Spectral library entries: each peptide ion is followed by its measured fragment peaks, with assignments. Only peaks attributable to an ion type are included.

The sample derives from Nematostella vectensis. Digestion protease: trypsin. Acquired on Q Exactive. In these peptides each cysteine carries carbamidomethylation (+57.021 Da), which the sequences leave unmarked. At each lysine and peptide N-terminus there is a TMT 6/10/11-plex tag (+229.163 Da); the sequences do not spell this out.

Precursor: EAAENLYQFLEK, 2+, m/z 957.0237
120.081	4	immonium F
136.075	9	immonium Y
230.169	100	intact tag
292.128	4	int. YQ
331.216	17	a1
359.211	39	b1
376.274	47	y1
402.253	8	a2
430.248	27	b2
473.290	6	a3
501.285	22	b3
505.316	26	y2
602.332	7	a4
618.400	21	y3
630.327	27	b4
744.369	40	b5
765.467	23	y4
829.457	9	a6
857.452	33	b6
875.515	3	y5-H2O
893.525	15	y5
948.015	7	parent-H2O++
992.522	4	a7
1020.516	22	b7
1056.589	20	y6
1120.581	3	a8
1148.575	18	b8
1169.673	7	y7
1283.715	8	y8
1408.724	5	b10
1412.756	5	y9
1483.795	5	y10
1537.769	6	b11
1554.829	6	y11
How sure: 99%

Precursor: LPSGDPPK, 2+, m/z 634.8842
157.097	1	int. PS-CO
185.091	2	int. PS
230.169	69	intact tag
315.258	31	a1
343.253	50	b1
357.139	8	int. PSGD
359.248	1	y1-NH3
376.274	47	y1
440.306	1	b2
463.759	2	y7++
473.327	17	y2
527.336	1	b3
552.369	4	y3-H2O
570.379	100	y3
584.358	1	b4
699.384	48	b5
926.511	10	y7
How sure: 99%

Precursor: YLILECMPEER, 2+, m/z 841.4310
102.055	16	immonium E
104.053	7	immonium M
112.087	9	immonium R-NH3
133.043	12	immonium C(cam)
136.075	23	immonium Y
158.092	11	y1-NH3
175.118	72	y1
230.169	100	intact tag
304.160	42	y2
365.237	23	a1
393.232	49	b1
478.323	7	a2
506.316	38	b2
513.228	14	y4-NH3
530.255	11	y4
619.399	24	b3
732.481	13	b4
821.324	12	y6
861.522	13	b5
950.368	9	y7
1021.557	9	b6
1063.451	14	y8
1176.536	11	y9
1289.618	9	y10
How sure: 99%